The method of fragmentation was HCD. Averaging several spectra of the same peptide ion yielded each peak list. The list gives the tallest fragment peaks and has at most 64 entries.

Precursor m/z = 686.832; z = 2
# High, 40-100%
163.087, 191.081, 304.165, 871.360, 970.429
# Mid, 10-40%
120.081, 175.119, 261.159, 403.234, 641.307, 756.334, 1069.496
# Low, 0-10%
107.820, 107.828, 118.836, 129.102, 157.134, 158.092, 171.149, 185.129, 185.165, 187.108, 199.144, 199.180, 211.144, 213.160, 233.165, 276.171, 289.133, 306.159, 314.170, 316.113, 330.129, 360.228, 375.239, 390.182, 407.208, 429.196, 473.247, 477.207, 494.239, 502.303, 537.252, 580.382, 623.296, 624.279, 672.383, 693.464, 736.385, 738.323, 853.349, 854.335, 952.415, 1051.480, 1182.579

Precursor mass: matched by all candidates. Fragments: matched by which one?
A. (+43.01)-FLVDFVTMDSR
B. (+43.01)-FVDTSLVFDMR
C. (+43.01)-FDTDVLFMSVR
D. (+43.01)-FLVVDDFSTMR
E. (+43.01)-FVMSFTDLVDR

Option D.

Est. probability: 99%
Interpreted peaks: {"imm F": 120.081, "y_1-NH3": 158.092, "a_1": 163.087, "int(VV-CO)": 171.149, "y_1": 175.119, "int(LV-CO)": 185.165, "b_1": 191.081, "int(VV)": 199.144, "int(LV)": 213.160, "a_2": 276.171, "y_2-NH3": 289.133, "b_2": 304.165, "y_2": 306.159, "int(VVD)": 314.170, "int(VDD)": 330.129, "a_3": 375.239, "y_3-NH3": 390.182, "b_3": 403.234, "y_3": 407.208, "int(VVDD)": 429.196, "y_4": 494.239, "b_4": 502.303, "y_5-H2O": 623.296, "y_5-NH3": 624.279, "y_5": 641.307, "y_6-H2O": 738.323, "y_6": 756.334, "y_7-H2O": 853.349, "y_7-NH3": 854.335, "y_7": 871.360, "y_8-H2O": 952.415, "y_8": 970.429, "y_9-H2O": 1051.480, "y_9": 1069.496, "y_10": 1182.579}